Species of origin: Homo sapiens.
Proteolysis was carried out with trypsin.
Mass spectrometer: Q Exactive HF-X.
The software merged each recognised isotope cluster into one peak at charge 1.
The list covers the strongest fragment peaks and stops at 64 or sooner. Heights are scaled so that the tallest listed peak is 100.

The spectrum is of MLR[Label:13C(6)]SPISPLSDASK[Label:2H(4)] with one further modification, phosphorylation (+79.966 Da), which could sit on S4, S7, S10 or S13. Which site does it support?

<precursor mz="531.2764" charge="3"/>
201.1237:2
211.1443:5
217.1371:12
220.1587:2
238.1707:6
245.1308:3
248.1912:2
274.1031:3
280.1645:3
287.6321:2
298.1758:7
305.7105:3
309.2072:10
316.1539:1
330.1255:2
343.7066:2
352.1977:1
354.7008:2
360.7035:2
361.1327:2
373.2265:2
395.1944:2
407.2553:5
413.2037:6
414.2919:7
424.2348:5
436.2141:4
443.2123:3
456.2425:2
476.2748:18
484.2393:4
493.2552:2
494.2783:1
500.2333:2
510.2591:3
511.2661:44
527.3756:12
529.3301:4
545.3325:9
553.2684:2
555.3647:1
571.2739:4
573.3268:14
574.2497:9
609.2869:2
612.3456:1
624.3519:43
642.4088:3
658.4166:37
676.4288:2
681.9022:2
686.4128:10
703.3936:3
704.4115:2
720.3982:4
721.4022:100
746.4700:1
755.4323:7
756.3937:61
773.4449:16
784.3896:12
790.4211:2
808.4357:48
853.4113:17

The peptide is MLR[Label:13C(6)]S[Phospho]PISPLSDASK[Label:2H(4)]; the site is S4. b4 at 574.2497, b6 at 784.3896 and y8 at 808.4357 can be matched with the modification on S4, but not with it on S7. ion(s): y5 at 511.2661, y7 at 721.4022 and y8 at 808.4357 | fits: S4 | does not fit: S10. It is S4, and not S13, that fits y5 at 511.2661, y7 at 721.4022 and y8 at 808.4357.

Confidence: 99%
Annotation: 201.12 is IS internal; 211.14 is PI internal; 217.14 is a2; 220.16 is y2-H2O; 238.17 is y2; 245.13 is b2; 274.10 is SDA internal; 280.16 is PIS-H2O internal; 287.63 is b4++; 298.18 is PIS internal; 309.21 is y3; 330.13 is R[Label:13C(6)]S[Phospho] internal; 343.71 is b6-H3PO4++; 352.20 is y7-H2O++; 361.13 is SDAS internal; 407.26 is b3; 413.20 is PLSD internal; 424.23 is y4; 436.21 is b7++; 443.21 is LR[Label:13C(6)]S[Phospho] internal; 476.27 is b4-H3PO4; 484.24 is PLSDA internal; 493.26 is y5-H2O; 511.27 is y5; 571.27 is PLSDAS internal; 573.33 is b5-H3PO4; 574.25 is b4; 624.35 is y6; 681.90 is y13-H3PO4++; 686.41 is b6-H3PO4; 703.39 is y7-H2O; 721.40 is y7; 756.39 is a6; 773.44 is b7-H3PO4; 784.39 is b6; 790.42 is y8-H2O; 808.44 is y8; 853.41 is b7-H2O